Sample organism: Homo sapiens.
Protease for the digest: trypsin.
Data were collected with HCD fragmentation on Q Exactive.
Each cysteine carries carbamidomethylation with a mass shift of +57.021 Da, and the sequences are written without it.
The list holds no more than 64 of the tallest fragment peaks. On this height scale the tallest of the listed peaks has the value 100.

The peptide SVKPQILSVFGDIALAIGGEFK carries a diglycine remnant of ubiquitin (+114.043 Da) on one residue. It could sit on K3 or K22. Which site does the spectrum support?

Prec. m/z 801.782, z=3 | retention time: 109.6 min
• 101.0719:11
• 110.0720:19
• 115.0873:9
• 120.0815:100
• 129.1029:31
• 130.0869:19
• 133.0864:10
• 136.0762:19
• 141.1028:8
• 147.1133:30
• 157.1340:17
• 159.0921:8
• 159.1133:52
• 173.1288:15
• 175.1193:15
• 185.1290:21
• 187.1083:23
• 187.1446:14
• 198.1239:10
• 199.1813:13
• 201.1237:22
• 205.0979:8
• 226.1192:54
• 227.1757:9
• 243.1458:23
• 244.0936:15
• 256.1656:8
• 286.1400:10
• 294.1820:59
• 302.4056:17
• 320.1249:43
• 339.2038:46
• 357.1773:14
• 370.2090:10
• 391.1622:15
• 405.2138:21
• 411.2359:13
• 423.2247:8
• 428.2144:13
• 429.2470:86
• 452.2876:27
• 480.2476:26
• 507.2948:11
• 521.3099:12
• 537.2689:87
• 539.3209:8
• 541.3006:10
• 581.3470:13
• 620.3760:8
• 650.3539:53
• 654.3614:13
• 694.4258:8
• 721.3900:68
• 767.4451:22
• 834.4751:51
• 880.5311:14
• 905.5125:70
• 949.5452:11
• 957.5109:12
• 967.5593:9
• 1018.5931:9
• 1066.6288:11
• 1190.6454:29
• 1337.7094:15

Fits K3, not K22: y2 at 294.1820, b3 at 429.2470 and y7 at 721.3900. The site is K3: SVK[+114.0429]PQILSVFGDIALAIGGEFK.

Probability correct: 0.99
What each peak is: 147.11: y1; 294.18: y2; 423.22: y3; 480.25: y4; 537.27: y5; 650.35: y6; 721.39: y7; 834.48: y8; 905.51: y9; 1018.59: y10; 1190.65: y12; 1337.71: y13; 187.11: b2; 429.25: b3; 654.36: b5; 767.45: b6; 880.53: b7; 967.56: b8; 1066.63: b9; 129.10: y1-H2O; 130.09: y1-NH3; 405.21: y3-H2O; 411.24: b3-H2O; 949.55: b8-H2O; 159.11: a2; 157.13: internal-IA-CO; 173.13: internal-LS-CO; 185.13: internal-IA; 198.12: internal-PQ-CO; 199.18: internal-IL-CO; 201.12: internal-LS; 205.10: internal-FG; 226.12: internal-PQ; 227.18: internal-IL; 244.09: internal-GGE; 256.17: internal-ALA; 286.14: internal-GDI; 320.12: internal-FGD; 339.20: internal-PQI; 357.18: internal-GDIA; 391.16: internal-GGEF; 452.29: internal-PQIL; 539.32: internal-PQILS; 581.35: internal-K[+114.0429]PQI; 101.07: imm. Q; 120.08: imm. F